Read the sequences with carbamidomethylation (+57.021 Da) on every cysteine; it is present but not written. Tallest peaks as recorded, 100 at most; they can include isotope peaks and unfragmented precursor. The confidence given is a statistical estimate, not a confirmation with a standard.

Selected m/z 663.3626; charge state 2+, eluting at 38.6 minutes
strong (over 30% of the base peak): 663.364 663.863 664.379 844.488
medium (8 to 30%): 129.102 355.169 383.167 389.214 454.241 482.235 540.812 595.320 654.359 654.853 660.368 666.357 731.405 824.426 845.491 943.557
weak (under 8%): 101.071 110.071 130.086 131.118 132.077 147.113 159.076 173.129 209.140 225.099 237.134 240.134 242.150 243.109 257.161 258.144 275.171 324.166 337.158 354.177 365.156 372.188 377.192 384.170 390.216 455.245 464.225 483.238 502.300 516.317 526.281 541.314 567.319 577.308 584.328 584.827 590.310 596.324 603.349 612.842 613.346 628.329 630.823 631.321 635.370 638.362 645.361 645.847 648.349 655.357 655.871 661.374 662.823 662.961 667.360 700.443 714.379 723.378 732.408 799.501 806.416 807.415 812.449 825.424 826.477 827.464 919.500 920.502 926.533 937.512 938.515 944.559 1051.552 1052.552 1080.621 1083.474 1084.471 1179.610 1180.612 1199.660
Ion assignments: 101.071 imm. Q, 110.071 imm. H, 129.102 y1-H2O, 130.086 y1-NH3, 147.113 y1, 159.076 b2, 209.140 int. HV-CO, 225.099 int. SH, 237.134 int. HV, 242.150 int. LAG, 243.109 int. NQ, 257.161 y2-H2O, 258.144 y2-NH3, 275.171 y2, 324.166 int. SHV, 365.156 b4-H2O, 372.188 y3-NH3, 383.167 b4, 384.170 b4 M+1, 389.214 y3, 390.216 y3 M+1, 454.241 a5, 455.245 a5 M+1, 464.225 b5-H2O, 482.235 b5, 483.238 b5 M+1, 502.300 y4, 526.281 b11^2, 540.812 y10^2, 541.314 y10^2 M+1, 577.308 b6-H2O, 584.328 y11^2, 584.827 y11^2 M+1, 590.310 b12^2, 595.320 b6, 596.324 b6 M+1, 603.349 y5, 612.842 y12^2, 613.346 y12^2 M+1, 638.362 a7, 648.349 b7-H2O, 654.359 p-H2O^2, 654.853 p-NH3^2, 655.357 p-NH3^2 M+1, 660.368 y6, 661.374 y6 M+1, 663.364 p^2, 663.863 p^2 M+1, 666.357 b7, 667.360 b7 M+1, 714.379 y7-NH3, 723.378 b8, 731.405 y7, 732.408 y7 M+1, 806.416 b9-H2O, 807.415 b9-H2O M+1, 824.426 b9, 825.424 b9 M+1, 826.477 y8-H2O, 827.464 y8-NH3, 844.488 y8, 845.491 y8 M+1, 919.500 b10-H2O, 920.502 b10-H2O M+1, 926.533 y9-NH3, 937.512 b10, 938.515 b10 M+1, 943.557 y9, 944.559 y9 M+1, 1051.552 b11, 1052.552 b11 M+1, 1080.621 y10, 1179.610 b12, 1180.612 b12 M+1
Match: TGSHVLAGTINQK
Match probability: 99%
Other candidates: -
PTMs: none
Monoisotopic mass: 1324.7099 Da
Bonds covered: 12 of 12
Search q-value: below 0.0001
Order not fixed by the main ion series: none

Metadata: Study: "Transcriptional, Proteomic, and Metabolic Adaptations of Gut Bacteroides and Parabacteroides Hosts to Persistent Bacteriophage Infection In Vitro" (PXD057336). Digested with trypsin. Fragment spectra were generated by HCD and measured on Orbitrap Exploris 480.